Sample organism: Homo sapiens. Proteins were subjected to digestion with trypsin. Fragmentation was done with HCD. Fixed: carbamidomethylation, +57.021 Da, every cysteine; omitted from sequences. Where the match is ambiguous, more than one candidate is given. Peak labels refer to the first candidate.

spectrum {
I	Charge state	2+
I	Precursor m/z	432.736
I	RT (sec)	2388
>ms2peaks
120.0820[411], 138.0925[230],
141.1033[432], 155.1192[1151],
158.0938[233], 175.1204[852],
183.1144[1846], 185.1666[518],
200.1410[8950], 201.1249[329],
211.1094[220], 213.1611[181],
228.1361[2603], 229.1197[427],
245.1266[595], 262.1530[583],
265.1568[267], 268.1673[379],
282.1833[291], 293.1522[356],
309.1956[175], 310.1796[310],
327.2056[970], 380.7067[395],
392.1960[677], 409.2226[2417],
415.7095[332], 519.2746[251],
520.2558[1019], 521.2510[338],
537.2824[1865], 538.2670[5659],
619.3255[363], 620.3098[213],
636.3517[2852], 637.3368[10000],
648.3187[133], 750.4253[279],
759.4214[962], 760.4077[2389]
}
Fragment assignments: y1 +R 175.1204; y2 +S 262.1530; y3 +F 409.2226; y4 +Q(+0.98) 538.2670; y5 +V 637.3368; y6 +L 750.4253; b2 +NL 228.1361; b3 +V 327.2056; y1-NH3 158.0938; y2-NH3 245.1266; y3-NH3 392.1960; y4-H2O 520.2558; y5-H2O 619.3255; y5-NH3 620.3098; b2-NH3 211.1094; b3-H2O 309.1956; b3-NH3 310.1796; a2 200.1410; LV-CO internal 185.1666; VQ(+0.98)-CO internal 201.1249; LV internal 213.1611; VQ(+0.98) internal 229.1197; imm(F) 120.0820
Candidate peptides:
#1 NLVQ(+0.98)FSR	0.99
Formula: C38H61N11O12 | Monoisotopic mass: 863.4501 Da | Explained intensity: 72% | Backbone bonds with an ion: 6 of 6 | From protein: 2-Hydroxyacid oxidase 2 (HAO2, Q9NYQ3) | Measured neutral mass: 863.457 Da | Residues the ladder does not order: none